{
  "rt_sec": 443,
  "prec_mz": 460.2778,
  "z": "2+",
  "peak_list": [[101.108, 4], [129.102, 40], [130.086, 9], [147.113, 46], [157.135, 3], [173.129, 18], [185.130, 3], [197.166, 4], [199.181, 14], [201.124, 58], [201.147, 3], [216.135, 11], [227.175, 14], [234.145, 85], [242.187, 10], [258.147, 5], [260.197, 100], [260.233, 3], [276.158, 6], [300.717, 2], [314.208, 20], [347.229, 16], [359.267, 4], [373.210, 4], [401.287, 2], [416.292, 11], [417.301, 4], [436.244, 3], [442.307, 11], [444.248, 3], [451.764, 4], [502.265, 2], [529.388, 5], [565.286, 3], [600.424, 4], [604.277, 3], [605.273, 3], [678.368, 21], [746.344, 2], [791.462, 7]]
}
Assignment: KIIETTSK (very strong)
Mods: none
Formula: C40H74N10O14
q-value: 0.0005
Source protein: Ribonuclease P protein component 3 (rnp3, P60781)
Position in protein: 202-209
Taxon: Methanococcus maripaludis
Residues whose order the peaks leave open: none
Fragment matches: 101.108 (a1), 129.102 (y1-H2O), 130.086 (y1-NH3), 147.113 (y1), 216.135 (y2-H2O), 234.145 (y2), 242.187 (b2), 436.244 (y4), 451.764 (precursor-NH3^2+), 565.286 (y5), 678.368 (y6), 791.462 (y7)

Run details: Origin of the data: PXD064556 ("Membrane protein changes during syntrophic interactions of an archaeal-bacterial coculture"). Organisms in this study: Nitratidesulfovibrio vulgaris str. Hildenborough and Methanococcus maripaludis S2. For digestion, trypsin was used. Instrument: Orbitrap Exploris 480; fragmentation: HCD.